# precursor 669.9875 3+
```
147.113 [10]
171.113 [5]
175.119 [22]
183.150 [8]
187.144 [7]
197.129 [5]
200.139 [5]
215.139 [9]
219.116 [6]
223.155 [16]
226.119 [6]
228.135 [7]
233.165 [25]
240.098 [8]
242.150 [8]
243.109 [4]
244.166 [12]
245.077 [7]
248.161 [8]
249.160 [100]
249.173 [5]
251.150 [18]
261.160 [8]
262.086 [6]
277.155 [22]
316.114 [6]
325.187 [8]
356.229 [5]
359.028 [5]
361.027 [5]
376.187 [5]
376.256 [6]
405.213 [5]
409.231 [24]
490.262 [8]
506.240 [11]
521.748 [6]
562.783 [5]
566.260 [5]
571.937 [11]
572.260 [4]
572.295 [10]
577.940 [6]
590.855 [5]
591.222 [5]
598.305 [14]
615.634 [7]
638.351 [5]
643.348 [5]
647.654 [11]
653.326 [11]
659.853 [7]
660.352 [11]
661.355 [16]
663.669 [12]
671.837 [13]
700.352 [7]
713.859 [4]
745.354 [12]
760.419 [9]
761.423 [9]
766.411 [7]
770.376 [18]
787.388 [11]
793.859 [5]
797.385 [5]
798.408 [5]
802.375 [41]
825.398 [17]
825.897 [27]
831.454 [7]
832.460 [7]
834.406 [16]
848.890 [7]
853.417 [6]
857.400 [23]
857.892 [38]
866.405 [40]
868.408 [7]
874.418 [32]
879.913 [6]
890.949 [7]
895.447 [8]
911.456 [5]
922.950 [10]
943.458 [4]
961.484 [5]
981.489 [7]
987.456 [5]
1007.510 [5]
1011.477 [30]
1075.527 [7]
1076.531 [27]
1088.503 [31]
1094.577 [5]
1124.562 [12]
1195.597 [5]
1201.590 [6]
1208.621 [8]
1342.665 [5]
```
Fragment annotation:
175.119: y1 +R
409.231: y3 +PH
572.295: y4 +Y
700.352: y5 +Q
787.388: y6 +S
874.418: y7 +S
1011.477: y8 +H
506.240: y8 2+
1124.562: y9 +L
562.783: y9 2+
1195.597: y10 +A
598.305: y10 2+
1342.665: y11 +F
671.837: y11 2+
745.354: y12 2+ +M[+15.9949]
802.375: y13 2+ +N
866.405: y14 2+ +Q
577.940: y14 3+
922.950: y15 2+ +L
615.634: y15 3+
277.155: b2 +YL
405.213: b3 +Q
848.890: b14 2+
770.376: y13-CH4SO 2+
793.859: y13-NH3 2+
834.406: y14-CH4SO 2+
857.892: y14-NH3 2+
890.949: y15-CH4SO 2+
249.160: a2
223.155: int LH-CO
242.150: int LQ
243.109: int QN
251.150: int LH
262.086: int NM[+15.9949]
First choice: YLQNM[+15.9949]FALHSSQYPHR
Match probability: 99%
Modifications: oxidation on M5
Elemental formula: C90H130N26O25S
Precursor error: -0.7 ppm
Share of listed intensity explained: 51%
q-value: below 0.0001
Organism: Drosophila melanogaster
Observed mass: 2006.941 Da
Order taken from the database: none

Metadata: Species sampled: Drosophila melanogaster. Experimental condition: strain: S2R+; material: cells; genotype: control knockdown (lacZ dsRNA). Cleaved with trypsin. Spectra were recorded on Q Exactive Plus using HCD fragmentation.